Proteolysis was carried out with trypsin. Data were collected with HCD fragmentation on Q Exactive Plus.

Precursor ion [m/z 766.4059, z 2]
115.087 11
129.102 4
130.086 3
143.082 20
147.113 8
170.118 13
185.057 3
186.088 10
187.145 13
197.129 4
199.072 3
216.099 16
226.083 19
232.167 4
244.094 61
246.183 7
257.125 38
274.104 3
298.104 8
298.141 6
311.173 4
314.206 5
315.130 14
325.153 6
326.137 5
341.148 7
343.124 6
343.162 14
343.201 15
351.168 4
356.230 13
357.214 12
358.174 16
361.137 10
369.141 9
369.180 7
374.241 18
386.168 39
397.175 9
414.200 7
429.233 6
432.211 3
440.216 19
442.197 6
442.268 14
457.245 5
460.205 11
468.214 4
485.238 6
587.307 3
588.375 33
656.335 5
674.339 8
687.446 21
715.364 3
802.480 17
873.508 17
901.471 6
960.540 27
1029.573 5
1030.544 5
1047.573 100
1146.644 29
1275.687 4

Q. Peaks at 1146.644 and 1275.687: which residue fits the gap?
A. That is a gap of 129.043, so it matches glutamate (E) (residue mass 129.043).

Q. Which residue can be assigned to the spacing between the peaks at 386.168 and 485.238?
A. Peak-to-peak difference 99.070; matches valine (V), residue mass 99.068.

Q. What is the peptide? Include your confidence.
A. AANEVSSADVK(+86.04)QVK (high)

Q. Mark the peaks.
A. 115.09 a2, 129.10 y1-H2O, 130.09 y1-NH3, 143.08 b2, 147.11 y1, 186.09 int AN, 216.10 int NE-CO, 226.08 int NE-H2O, 244.09 int NE, 246.18 y2, 257.13 b3, 274.10 int SAD, 314.21 int VK(+86.04), 315.13 int ANE, 325.15 int NEV-H2O, 343.16 int NEV, 343.20 int K(+86.04)Q, 356.23 y3-H2O, 357.21 y3-NH3, 358.17 a4, 361.14 int SSAD, 369.14 b4-NH3, 374.24 y3, 386.17 b4, 414.20 int ANEV, 429.23 int DVK(+86.04), 442.27 int VK(+86.04)Q, 457.25 a5, 468.21 b5-NH3, 485.24 b5, 588.38 y4, 687.45 y5, 873.51 y7, 960.54 y8, 1030.54 y9-NH3, 1047.57 y9, 1146.64 y10, 1275.69 y11

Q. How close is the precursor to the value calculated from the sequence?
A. Theoretical m/z 766.4018; mass error +5.4 ppm.

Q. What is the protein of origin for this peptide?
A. Limbic system-associated membrane protein (Lsamp, Q8BLK3), residues 199 to 212.

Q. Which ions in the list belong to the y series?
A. y1, y2, y3, y4, y5, y7, y8, y9, y10 and y11.

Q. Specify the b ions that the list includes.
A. b2, b3, b4 and b5.